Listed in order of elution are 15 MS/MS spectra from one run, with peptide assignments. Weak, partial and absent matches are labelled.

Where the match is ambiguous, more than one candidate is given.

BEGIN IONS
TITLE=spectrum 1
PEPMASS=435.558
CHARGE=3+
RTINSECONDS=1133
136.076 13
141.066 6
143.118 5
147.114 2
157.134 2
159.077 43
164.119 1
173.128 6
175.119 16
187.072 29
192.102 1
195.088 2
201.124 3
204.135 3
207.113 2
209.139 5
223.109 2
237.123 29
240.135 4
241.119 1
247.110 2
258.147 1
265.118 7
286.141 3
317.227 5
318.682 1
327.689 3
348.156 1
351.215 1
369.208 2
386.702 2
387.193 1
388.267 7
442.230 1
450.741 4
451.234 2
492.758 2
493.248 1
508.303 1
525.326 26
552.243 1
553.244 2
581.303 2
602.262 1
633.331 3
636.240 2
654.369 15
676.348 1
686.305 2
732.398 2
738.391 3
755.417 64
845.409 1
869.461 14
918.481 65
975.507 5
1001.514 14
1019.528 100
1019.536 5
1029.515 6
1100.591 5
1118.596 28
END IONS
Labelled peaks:
- y1+ +R, 175.119
- y2+ +K[Methyl], 317.227
- y3+ +A, 388.267
- y4+ +H, 525.326
- y5+ +E, 654.369
- y5++, 327.689
- y6+ +T, 755.417
- y7+ +Y, 918.481
- y8+ +T, 1019.528
- y9+ +V, 1118.596
- b2+ +DA, 187.072
- b3+ +V, 286.141
- y4-NH3+, 508.303
- y5-H2O++, 318.682
- y6-NH3+, 738.391
- y6-H2O++, 369.208
- y7-H2O++, 450.741
- y7-NH3++, 451.234
- y8-H2O+, 1001.514
- y9-H2O+, 1100.591
- a2+, 159.077
- a3+, 258.147
- internal-VT-CO, 173.128
- internal-VT, 201.124
- internal-TY-CO, 237.123
- internal-TY-H2O, 247.110
- internal-TY, 265.118
- internal-HAK[Methyl], 351.215
- immonium Y, 136.076
Likeliest peptide: DAVTYTEHAK[Methyl]R - fairly confident, 90%
Modified residues: methylation on K10 | From protein: Histone H4 (H4C1, P62805) | Neutral mass: 1303.652 Da

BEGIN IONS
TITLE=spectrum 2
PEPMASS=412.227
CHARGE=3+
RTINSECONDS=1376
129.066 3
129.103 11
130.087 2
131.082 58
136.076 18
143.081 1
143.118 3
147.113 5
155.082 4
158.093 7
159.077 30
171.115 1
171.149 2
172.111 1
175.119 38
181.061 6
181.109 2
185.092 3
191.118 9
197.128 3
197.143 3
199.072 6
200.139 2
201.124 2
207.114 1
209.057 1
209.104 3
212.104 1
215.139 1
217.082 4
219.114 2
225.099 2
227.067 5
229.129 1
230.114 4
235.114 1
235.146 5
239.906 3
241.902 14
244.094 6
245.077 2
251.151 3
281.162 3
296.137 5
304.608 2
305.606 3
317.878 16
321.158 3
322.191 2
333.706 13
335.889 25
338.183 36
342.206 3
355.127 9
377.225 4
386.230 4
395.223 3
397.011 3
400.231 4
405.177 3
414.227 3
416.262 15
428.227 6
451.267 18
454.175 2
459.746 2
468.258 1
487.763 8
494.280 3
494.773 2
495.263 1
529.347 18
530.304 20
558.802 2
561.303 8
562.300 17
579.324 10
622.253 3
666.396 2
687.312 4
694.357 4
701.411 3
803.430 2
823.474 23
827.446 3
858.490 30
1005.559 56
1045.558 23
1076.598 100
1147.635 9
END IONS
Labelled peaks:
- y1+ +R, 175.119
- y5+, 530.304
- y7++ +GR[Dimethyl], 386.230
- y8+ +S, 858.490
- y9+ +F, 1005.559
- y10+ +A, 1076.598
- y11+ +A, 1147.635
- b2+ +SA, 159.077
- b3+ +A, 230.114
- y1-NH3+, 158.093
- y9-H2O++, 494.280
- y9-NH3++, 494.773
- b3-H2O+, 212.104
- a2+, 131.082
- internal-GA, 129.066
- internal-AA, 143.081
- internal-AF-CO, 191.118
- internal-AF, 219.114
Likeliest peptide: SAAFSGR[Dimethyl]GAQVR - fairly confident, 85%
Modified residues: dimethylation on R7 | From protein: Keratin, type II cytoskeletal 7 (KRT7, P08729) | Neutral mass: 1233.659 Da

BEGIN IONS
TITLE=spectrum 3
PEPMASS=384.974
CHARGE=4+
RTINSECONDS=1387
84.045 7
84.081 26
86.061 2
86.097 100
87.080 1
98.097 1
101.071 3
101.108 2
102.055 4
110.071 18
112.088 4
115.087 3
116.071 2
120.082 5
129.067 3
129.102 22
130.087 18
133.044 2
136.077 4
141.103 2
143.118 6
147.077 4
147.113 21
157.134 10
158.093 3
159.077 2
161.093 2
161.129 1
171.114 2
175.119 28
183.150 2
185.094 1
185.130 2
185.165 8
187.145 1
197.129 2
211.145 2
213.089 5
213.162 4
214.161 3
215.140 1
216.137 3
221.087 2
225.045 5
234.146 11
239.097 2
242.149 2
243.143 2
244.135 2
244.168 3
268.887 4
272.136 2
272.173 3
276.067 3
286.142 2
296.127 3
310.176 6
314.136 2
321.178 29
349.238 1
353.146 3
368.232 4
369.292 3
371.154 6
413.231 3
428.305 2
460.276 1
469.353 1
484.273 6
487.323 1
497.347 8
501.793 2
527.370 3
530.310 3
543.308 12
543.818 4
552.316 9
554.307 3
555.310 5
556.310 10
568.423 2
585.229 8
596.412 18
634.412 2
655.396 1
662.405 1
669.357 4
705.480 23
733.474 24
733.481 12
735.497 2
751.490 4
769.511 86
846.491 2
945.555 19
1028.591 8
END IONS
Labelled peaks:
- y1+ +K, 147.113
- y2+ +S, 234.146
- y3+ +S, 321.178
- y3++, 161.093
- b2+ +VL, 213.162
- b3+ +K[Dimethyl], 369.292
- b4+ +Q, 497.347
- b5+ +V, 596.412
- b6+ +H, 733.474
- b8+ +PD, 945.555
- b10++ +TG, 552.316
- y1-H2O+, 129.102
- y1-NH3+, 130.087
- y2-H2O+, 216.137
- b9-H2O+, 1028.591
- b10-H2O++, 543.308
- a2+, 185.165
- a4+, 469.353
- a5+, 568.423
- a6+, 705.480
- internal-GI-CO, 143.118
- internal-TG, 159.077
- internal-GI, 171.114
- internal-PD-CO, 185.094
- internal-PD, 213.089
- internal-PDT-H2O, 296.127
- internal-PDT, 314.136
- internal-PDTG, 371.154
- immonium Q-NH3, 84.045
- immonium K-NH3, 84.081
- immonium L/I, 86.097
- immonium Q, 101.071
- immonium K, 101.108
- immonium H, 110.071
Likeliest peptide: VLK[Dimethyl]QVHPDTGISSK - fairly confident, 90%
Modified residues: dimethylation on K3 | Neutral mass: 1535.867 Da

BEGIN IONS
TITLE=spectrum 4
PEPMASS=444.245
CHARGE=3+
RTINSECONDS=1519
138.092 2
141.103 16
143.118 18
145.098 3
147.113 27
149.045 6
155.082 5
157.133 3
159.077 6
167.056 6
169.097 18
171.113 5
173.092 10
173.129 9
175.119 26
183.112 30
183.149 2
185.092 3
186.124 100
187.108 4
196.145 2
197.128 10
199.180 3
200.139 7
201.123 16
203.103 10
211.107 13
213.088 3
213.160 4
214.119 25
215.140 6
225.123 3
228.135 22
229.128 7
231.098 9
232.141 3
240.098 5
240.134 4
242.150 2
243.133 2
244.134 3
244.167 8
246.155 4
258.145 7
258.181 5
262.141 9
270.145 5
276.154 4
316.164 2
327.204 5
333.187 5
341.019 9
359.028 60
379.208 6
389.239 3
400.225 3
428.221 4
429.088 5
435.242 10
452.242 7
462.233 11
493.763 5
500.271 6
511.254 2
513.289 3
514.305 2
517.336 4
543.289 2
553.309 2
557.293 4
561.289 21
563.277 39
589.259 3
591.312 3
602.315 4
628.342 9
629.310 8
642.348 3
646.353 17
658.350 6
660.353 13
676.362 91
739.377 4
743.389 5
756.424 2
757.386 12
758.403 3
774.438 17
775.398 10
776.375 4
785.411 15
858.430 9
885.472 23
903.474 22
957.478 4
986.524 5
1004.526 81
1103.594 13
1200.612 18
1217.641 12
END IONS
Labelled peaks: nothing assigned
Likeliest peptide: not identified
Neutral mass: 1329.713 Da

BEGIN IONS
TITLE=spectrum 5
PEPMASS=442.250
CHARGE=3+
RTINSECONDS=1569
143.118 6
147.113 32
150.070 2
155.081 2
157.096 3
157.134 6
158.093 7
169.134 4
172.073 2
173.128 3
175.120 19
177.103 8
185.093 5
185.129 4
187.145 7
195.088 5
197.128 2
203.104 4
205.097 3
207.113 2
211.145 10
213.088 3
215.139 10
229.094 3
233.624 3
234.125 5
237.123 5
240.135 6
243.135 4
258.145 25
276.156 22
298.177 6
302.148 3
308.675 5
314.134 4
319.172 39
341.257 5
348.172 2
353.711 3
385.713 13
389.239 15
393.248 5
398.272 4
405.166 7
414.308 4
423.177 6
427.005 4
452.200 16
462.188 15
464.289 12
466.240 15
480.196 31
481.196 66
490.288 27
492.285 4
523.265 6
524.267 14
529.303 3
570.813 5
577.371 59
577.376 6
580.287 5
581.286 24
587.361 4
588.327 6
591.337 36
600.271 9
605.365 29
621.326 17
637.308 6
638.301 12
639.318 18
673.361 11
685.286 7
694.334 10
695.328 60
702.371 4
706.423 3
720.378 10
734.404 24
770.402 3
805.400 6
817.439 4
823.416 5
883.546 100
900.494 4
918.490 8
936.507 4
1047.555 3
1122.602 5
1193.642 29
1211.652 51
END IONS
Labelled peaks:
- y1+ +K, 147.113
- y2+ +E, 276.156
- y3+ +L, 389.239
- y4+ +T, 490.288
- y5+ +T, 591.337
- y6+ +E, 720.378
- y9++ +K[Dimethyl]TY, 570.813
- y10+ +A, 1211.652
- b2+ +LA, 185.129
- b3+ +K[Dimethyl], 341.257
- b5+ +TY, 605.365
- b6+ +E, 734.404
- b8+ +TT, 936.507
- y2-H2O+, 258.145
- y6-H2O+, 702.371
- y9-H2O+, 1122.602
- y10-H2O+, 1193.642
- b5-H2O+, 587.361
- b7-H2O+, 817.439
- b8-H2O+, 918.490
- a2+, 157.134
- a5+, 577.371
- internal-AK[Dimethyl]TY, 492.285
Likeliest peptide: LAK[Dimethyl]TYETTLEK - fairly confident, 90%
Modified residues: dimethylation on K3 | From protein: Albumin (ALB, P02768) | Neutral mass: 1323.728 Da

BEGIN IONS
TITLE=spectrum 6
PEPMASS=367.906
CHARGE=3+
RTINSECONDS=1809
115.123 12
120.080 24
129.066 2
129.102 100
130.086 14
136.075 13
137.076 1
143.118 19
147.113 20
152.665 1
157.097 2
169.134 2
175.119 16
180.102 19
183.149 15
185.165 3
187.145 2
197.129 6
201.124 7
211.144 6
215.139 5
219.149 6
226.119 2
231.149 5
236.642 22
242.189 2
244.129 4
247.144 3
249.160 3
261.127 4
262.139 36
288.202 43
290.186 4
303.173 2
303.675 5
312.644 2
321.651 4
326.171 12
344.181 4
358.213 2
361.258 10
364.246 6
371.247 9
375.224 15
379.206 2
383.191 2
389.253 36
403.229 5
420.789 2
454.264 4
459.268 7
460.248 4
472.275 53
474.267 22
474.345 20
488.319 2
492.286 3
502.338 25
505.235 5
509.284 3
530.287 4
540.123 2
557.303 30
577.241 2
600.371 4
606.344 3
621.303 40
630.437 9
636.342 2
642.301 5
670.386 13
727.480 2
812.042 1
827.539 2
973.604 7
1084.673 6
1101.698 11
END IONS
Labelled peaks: nothing assigned
Likeliest peptide: none found
Neutral mass: 1100.696 Da

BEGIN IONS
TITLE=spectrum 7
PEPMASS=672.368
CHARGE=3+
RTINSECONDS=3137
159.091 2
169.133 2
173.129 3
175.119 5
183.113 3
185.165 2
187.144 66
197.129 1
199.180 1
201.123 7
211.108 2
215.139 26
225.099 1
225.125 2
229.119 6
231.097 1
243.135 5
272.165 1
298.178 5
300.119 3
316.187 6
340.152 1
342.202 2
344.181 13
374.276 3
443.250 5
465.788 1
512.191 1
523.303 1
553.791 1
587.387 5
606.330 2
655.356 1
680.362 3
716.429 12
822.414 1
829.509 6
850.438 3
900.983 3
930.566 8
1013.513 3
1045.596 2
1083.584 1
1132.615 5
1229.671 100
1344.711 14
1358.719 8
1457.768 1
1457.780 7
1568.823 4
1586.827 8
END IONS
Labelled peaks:
- y3+ +K[Dimethyl]AK, 374.276
- y5+ +NV, 587.387
- y6+ +E, 716.429
- y7+ +I, 829.509
- y8+ +T, 930.566
- y8++, 465.788
- y9+ +D, 1045.596
- y9++, 523.303
- y10+ +S, 1132.615
- y11+ +P, 1229.671
- y12+ +E, 1358.719
- y13+ +V, 1457.780
- y14+ +E, 1586.827
- y16++ +TL, 900.983
- b2+ +TI, 215.139
- b3+ +T, 316.187
- y2-NH3+, 201.123
- y11-H2O++, 606.330
- y14-H2O+, 1568.823
- b2-H2O+, 197.129
- b3-H2O+, 298.178
- a2+, 187.144
- internal-EV-H2O, 211.108
- internal-LE-H2O, 225.125
- internal-EV, 229.119
- internal-LE, 243.135
- internal-PSD, 300.119
- internal-LEV, 342.202
- internal-TLE, 344.181
- internal-TLEV, 443.250
Likeliest peptide: TITLEVEPSDTIENVK[Dimethyl]AK - leaning, 80% / TITLEVEPSDTIENVKAK[Dimethyl] - doubtful, 5%
Neutral mass: 2014.082 Da

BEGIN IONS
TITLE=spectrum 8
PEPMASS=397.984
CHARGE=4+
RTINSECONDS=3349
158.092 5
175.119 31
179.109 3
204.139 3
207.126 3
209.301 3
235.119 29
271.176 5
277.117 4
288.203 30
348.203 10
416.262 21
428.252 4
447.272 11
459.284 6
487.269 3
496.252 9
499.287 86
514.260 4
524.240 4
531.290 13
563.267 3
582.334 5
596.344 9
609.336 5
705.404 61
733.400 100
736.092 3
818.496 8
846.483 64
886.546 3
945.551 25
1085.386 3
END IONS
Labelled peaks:
- y1+ +R, 175.119
- y2+ +L, 288.203
- y3+ +Q, 416.262
- y4+ +D, 531.290
- b3+ +AGK[Methyl], 271.176
- b5+ +LD, 499.287
- b6+ +P, 596.344
- b7+ +H, 733.400
- b8+ +L, 846.483
- b9+ +V, 945.551
- y1-NH3+, 158.092
- y4-NH3+, 514.260
- a7+, 705.404
- internal-PH-CO, 207.126
- internal-PH, 235.119
- internal-PHL, 348.203
- internal-GK[Methyl]LD, 428.252
- internal-PHLV, 447.272
Likeliest peptide: AGK[Methyl]LDPHLVLDQLR - leaning, 75% / AGKLD[Methyl]PHLVLDQLR - doubtful, 10%
Neutral mass: 1587.907 Da

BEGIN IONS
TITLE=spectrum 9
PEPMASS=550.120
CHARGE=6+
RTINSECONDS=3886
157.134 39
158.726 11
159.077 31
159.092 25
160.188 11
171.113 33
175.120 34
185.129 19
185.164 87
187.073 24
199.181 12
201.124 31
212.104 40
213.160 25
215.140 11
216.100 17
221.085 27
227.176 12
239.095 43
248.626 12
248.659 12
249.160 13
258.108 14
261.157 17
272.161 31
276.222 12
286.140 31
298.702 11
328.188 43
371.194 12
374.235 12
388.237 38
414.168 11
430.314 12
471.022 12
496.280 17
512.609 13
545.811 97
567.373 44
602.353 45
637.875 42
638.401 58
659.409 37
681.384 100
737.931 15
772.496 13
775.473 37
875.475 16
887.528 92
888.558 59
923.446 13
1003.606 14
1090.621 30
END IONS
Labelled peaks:
- y1+ +R, 175.120
- y3+ +K[Methyl]L, 430.314
- y4+ +H, 567.373
- y5+ +A, 638.401
- y6+ +H, 775.473
- y6++, 388.237
- y7+ +L, 888.558
- y9+ +SD, 1090.621
- y9++, 545.811
- y10++ +L, 602.353
- y11++ +A, 637.875
- y12++ +S, 681.384
- y13++ +L, 737.931
- b2+ +VA, 171.113
- b3+ +D, 286.140
- internal-AL-CO, 157.134
- internal-SA, 159.077
- internal-AL, 185.129
- internal-AD, 187.073
- internal-LS, 201.124
- internal-PN, 212.104
- internal-LT, 215.140
- internal-TN, 216.100
- internal-ADA, 258.108
- internal-ALS, 272.161
- internal-ADAL, 371.194
Likeliest peptide: VADALTNAVAHVDDM[Oxidation]PNALSALSDLHAHK[Methyl]LR - doubtful, 25% / VADALTNAVAHVDDMP[Oxidation]NALSALSDLHAHK[Methyl]LR - doubtful, 15%
Neutral mass: 3294.676 Da

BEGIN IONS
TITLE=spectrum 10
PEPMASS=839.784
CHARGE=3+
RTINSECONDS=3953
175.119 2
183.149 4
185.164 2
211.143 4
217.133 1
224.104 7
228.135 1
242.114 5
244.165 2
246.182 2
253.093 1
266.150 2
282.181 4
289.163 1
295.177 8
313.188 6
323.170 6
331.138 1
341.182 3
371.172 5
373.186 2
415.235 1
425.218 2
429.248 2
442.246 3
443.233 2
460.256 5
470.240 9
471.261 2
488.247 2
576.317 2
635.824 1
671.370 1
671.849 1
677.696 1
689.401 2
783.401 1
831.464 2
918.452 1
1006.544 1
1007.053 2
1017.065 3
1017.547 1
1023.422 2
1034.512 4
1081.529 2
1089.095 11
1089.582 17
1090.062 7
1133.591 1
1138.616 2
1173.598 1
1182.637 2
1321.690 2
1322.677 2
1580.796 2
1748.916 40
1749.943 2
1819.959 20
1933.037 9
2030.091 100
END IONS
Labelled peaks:
- y2+ +VK, 246.182
- y5+ +GC[Carbamidomethyl]L, 576.317
- y6+ +L, 689.401
- y8+ +AA, 831.464
- y12+, 1133.591
- y14+ +ST, 1321.690
- y18+, 1748.916
- y19+ +A, 1819.959
- y20+ +L, 1933.037
- y21+ +P, 2030.091
- y22++ +F, 1089.095
- y23++ +V, 1138.616
- b3+ +GPS, 242.114
- b4+ +V, 341.182
- b5+ +F, 488.247
- y21-H2O++, 1006.544
- b3-H2O+, 224.104
- b4-H2O+, 323.170
- b5-H2O+, 470.240
- a4+, 313.188
- a5+, 460.256
- internal-PL-CO, 183.149
- internal-PL, 211.143
- internal-SK[Dimethyl], 244.165
- internal-PLA, 282.181
- internal-FPLA, 429.248
- y21-H2O++ M+1, 1007.053
Likeliest peptide: GPSVFPLAPSSK[Dimethyl]STSGGTAALGC[Carbamidomethyl]LVK - doubtful, 35%
Neutral mass: 2516.330 Da

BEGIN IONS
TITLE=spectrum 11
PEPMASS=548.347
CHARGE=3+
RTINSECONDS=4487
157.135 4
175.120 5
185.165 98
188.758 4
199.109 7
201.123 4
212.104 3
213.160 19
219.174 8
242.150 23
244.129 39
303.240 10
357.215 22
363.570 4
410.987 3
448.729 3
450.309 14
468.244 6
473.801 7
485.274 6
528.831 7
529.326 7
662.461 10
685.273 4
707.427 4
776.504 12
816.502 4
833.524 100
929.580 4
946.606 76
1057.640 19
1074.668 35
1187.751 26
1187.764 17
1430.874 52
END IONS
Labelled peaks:
- y2+ +K[Dimethyl]K, 303.240
- y3+ +F, 450.309
- y5+ +IV, 662.461
- y6+ +N, 776.504
- y7+ +G, 833.524
- y8+ +L, 946.606
- y9+ +Q, 1074.668
- y10+ +L, 1187.751
- y13+ +SGV, 1430.874
- b2+ +VI, 213.160
- b4+ +SG, 357.215
- y7-NH3+, 816.502
- y8-NH3+, 929.580
- y9-NH3+, 1057.640
- y9-NH3++, 529.326
- y13-NH3++, 707.427
- a2+, 185.165
- internal-IS, 201.123
- internal-LQ, 242.150
- internal-SGV, 244.129
Likeliest peptide: VISGVLQLGNIVFK[Dimethyl]K - leaning, 80% / VISGVLQLGNIVFKK[Dimethyl] - doubtful, 10%
From protein: Myosin-9 (MYH9, P35579) | Neutral mass: 1642.019 Da

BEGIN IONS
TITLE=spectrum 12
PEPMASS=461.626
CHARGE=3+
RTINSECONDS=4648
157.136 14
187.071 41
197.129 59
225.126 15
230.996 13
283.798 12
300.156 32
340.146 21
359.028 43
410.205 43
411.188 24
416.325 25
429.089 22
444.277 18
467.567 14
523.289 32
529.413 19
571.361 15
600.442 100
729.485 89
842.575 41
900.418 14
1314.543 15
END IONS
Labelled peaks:
- y3+ +K[Dimethyl]LK, 416.325
- y4+ +L, 529.413
- y5+ +A, 600.442
- y6+ +E, 729.485
- y7+ +L, 842.575
- y10++ +DAL, 571.361
- b2-NH3+, 225.126
- b3-NH3+, 340.146
- b4-H2O+, 410.205
- b4-NH3+, 411.188
- b5-H2O+, 523.289
- internal-DA, 187.071
- internal-LDA, 300.156
Likeliest peptide: QLDALLEALK[Dimethyl]LK - leaning, 80% / QLDALLEALKLK[Dimethyl] - doubtful, 10%
From protein: Laminin subunit beta-2 (LAMB2, P55268) | Neutral mass: 1381.856 Da

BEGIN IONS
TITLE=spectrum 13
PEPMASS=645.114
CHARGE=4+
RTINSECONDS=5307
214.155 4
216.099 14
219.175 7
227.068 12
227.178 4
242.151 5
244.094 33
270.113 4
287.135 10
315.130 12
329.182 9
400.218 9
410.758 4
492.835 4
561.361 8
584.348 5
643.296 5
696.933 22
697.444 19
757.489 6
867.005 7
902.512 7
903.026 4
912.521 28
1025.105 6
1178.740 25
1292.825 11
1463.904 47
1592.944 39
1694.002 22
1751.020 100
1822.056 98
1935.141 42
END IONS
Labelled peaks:
- y7+, 757.489
- y9++ +AK[Dimethyl], 492.835
- y10++ +H, 561.361
- y11+ +G, 1178.740
- y13++ +TL, 696.933
- y14+ +A, 1463.904
- y15+ +E, 1592.944
- y16+ +T, 1694.002
- y17+ +G, 1751.020
- y17+++, 584.348
- y18+ +A, 1822.056
- y19+ +L, 1935.141
- b2+ +DQ, 244.094
- b3+ +A, 315.130
- b6+ +SQL, 643.296
- y17-H2O++, 867.005
- y18-H2O++, 902.512
- y18-NH3++, 903.026
- b2-NH3+, 227.068
- a2+, 216.099
- a3+, 287.135
- internal-QL-CO, 214.155
- internal-LL, 227.178
- internal-QL, 242.151
- internal-SQL, 329.182
- internal-ASQL, 400.218
Likeliest peptide: DQASQLLAGTEATLGHAK[Dimethyl]TLLAAIR - fairly confident, 85%
Modified residues: dimethylation on K18 | From protein: Laminin subunit alpha-5 (LAMA5, O15230) | Neutral mass: 2576.427 Da

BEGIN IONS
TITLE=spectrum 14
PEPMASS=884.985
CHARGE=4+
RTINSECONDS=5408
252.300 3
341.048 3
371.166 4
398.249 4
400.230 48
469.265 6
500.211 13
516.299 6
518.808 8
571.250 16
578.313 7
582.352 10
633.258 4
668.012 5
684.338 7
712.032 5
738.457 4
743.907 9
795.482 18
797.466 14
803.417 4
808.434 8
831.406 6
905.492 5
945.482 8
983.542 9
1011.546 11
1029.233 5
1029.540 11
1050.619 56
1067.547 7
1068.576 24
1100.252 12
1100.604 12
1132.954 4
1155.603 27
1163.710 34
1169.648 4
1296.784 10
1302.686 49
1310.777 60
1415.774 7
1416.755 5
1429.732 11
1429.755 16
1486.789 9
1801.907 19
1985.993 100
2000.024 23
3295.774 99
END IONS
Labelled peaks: nothing assigned
Likeliest peptide: no confident match
Neutral mass: 3535.911 Da

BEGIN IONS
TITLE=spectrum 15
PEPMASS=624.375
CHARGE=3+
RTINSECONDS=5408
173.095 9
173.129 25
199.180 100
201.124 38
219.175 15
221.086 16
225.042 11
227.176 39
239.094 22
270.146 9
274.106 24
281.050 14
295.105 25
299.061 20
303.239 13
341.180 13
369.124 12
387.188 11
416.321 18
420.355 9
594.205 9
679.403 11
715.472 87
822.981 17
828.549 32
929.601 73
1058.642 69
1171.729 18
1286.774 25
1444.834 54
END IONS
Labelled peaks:
- y2+ +K[Dimethyl]K, 303.239
- y3+ +L, 416.321
- y6+ +GEI, 715.472
- y7+ +I, 828.549
- y8+ +T, 929.601
- y9+ +E, 1058.642
- y10+ +I, 1171.729
- y11+ +D, 1286.774
- y12++ +A, 679.403
- y13+ +S, 1444.834
- y15++ +SI, 822.981
- b2+ +IL, 227.176
- a2+, 199.180
- internal-LS-CO, 173.129
- internal-LS, 201.124
- internal-SAD, 274.106
- internal-ISAD, 387.188
Likeliest peptide: ILSISADIETIGEILK[Dimethyl]K - leaning, 80% / ILSISADIETIGEILKK[Dimethyl] - doubtful, 10%
From protein: Heterogeneous nuclear ribonucleoprotein K (HNRNPK, P61978) | Neutral mass: 1870.103 Da

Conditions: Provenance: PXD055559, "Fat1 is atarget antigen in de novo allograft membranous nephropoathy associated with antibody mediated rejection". The sample derives from Homo sapiens. Glomeruli laser-microdissected from 10 µm FFPE kidney sections, heat-extracted, trypsin-digested; nanoLC-ESI-MS/MS on Q Exactive or Orbitrap Exploris 480 with Ultimate 3000 RSLCnano, data-dependent acquisition, label-free. Experimental condition: material: kidney allograft glomeruli (laser-microdissected, FFPE). Proteins were cut into peptides with trypsin.